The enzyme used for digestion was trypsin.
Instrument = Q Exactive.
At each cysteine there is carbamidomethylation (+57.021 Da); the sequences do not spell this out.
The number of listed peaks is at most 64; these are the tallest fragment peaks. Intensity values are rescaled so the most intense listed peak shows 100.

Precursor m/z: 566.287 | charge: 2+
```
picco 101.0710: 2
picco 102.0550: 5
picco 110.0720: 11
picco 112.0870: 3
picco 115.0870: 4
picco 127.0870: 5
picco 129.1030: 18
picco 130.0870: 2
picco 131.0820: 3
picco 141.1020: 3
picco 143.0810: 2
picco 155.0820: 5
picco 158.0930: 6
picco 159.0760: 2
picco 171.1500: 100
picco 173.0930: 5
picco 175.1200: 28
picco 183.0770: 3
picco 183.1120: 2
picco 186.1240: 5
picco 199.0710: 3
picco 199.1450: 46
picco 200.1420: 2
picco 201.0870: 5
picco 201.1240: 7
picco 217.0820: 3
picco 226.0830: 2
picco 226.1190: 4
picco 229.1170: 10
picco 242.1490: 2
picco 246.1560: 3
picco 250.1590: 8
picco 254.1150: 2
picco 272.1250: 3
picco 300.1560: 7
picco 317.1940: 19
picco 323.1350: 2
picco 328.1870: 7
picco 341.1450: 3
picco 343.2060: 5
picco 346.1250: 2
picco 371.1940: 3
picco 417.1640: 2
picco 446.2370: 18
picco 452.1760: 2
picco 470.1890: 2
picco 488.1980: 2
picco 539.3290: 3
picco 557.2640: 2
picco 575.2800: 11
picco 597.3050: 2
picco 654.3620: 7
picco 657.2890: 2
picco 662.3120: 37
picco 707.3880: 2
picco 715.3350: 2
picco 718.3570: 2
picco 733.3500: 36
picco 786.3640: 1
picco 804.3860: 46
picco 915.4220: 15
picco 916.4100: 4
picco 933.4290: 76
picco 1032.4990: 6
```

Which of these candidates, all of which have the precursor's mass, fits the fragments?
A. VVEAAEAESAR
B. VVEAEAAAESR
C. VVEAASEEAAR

C

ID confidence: 99%
Peaks accounted for:
  102.06 imm(E)
  112.09 imm(R-NH3)
  115.09 int(AA-CO)
  131.08 int(AS-CO)
  143.08 int(AA)
  158.09 y1-NH3+
  159.08 int(AS)
  171.15 a2+
  173.09 int(EA-CO)
  175.12 y1+
  183.08 int(EA-H2O)
  199.07 int(SE-H2O)
  199.15 b2+
  201.09 int(EA)
  201.12 int(VE-CO)
  217.08 int(SE)
  229.12 int(VE)
  246.16 y2+
  254.12 int(EAA-H2O)
  272.13 int(EAA)
  300.16 int(VEA)
  317.19 y3+
  328.19 b3+
  346.13 int(SEE)
  371.19 int(VEAA)
  417.16 int(ASEE)
  446.24 y4+
  557.26 y5-H2O+
  575.28 y5+
  662.31 y6+
  715.34 y7-H2O+
  733.35 y7+
  804.39 y8+
  915.42 y9-H2O+
  916.41 y9-NH3+
  933.43 y9+
  1032.50 y10+